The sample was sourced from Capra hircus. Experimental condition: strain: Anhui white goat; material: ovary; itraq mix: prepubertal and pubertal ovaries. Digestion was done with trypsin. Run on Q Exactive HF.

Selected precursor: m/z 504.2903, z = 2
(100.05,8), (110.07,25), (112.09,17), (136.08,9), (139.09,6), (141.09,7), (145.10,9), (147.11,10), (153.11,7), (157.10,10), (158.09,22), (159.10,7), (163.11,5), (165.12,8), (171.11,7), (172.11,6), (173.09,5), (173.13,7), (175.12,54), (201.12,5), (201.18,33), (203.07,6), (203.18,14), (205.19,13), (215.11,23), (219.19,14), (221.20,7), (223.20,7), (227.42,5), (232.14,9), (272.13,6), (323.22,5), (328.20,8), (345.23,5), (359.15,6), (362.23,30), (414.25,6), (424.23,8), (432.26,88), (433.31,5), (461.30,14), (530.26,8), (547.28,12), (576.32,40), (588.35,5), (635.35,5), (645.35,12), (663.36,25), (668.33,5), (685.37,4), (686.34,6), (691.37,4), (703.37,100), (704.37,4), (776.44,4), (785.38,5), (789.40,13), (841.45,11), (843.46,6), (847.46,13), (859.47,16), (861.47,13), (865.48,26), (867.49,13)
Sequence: [+304.2054]-GVDSLGR - 0.99
Modified residues: an iTRAQ 8-plex tag on the N-terminus
Theoretical neutral mass: 1006.5714 Da
Error: -5.3 ppm
Share of listed intensity explained: 45%
Backbone bonds with an ion: 6 of 6
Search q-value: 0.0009
Precursor neutral mass: 1006.566 Da
Explained peaks: 432.26 is y4, 175.12 is y1, 576.32 is b3, 362.23 is b1, 663.36 is b4, 215.11 is y2-NH3, 158.09 is y1-NH3, 112.09 is Imm-R-NH3, 461.30 is b2, 547.28 is y5, 645.35 is b4-H2O, 232.14 is y2, 328.20 is y3-NH3, 530.26 is y5-NH3, 173.13 is internal SL-CO, 171.11 is internal LG, 414.25 is y4-H2O, 203.07 is internal DS, 201.12 is internal SL, 433.31 is a2, 345.23 is y3, 776.44 is b5